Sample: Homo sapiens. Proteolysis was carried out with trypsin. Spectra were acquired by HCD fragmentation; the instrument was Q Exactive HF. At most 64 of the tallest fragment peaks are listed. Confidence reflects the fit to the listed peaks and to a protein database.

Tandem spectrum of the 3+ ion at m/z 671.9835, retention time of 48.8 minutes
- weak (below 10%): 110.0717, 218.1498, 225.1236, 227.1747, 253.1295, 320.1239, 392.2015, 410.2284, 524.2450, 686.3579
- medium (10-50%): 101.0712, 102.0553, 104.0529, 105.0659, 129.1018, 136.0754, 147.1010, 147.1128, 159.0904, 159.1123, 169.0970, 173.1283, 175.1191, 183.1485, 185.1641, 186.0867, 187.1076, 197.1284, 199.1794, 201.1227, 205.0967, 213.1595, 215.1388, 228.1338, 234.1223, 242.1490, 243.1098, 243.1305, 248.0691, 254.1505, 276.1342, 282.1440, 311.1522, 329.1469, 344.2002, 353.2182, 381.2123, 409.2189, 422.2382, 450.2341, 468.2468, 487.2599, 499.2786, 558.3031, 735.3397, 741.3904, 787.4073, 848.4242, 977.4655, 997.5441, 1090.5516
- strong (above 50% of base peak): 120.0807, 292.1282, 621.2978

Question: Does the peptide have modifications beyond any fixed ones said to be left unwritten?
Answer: Yes, the peptide is modified: carbamidomethylation on C2.

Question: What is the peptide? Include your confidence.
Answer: SC[+57.0215]YSLANQLELNPDFSR 99%

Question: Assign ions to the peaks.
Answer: y1 (175.1191) | y3 (409.2189) | y4 (524.2450) | y5 (621.2978) | y5(2+) (311.1522) | y6 (735.3397) | y7 (848.4242) | y8 (977.4655) | y9 (1090.5516) | b2 (248.0691) | immonium Q (101.0712) | immonium E (102.0553) | immonium F (120.0807) | immonium Y (136.0754)

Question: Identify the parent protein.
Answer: Glycogen debranching enzyme (AGL, P35573), residues 171 to 187.

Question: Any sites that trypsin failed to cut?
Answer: No.

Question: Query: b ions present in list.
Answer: b2.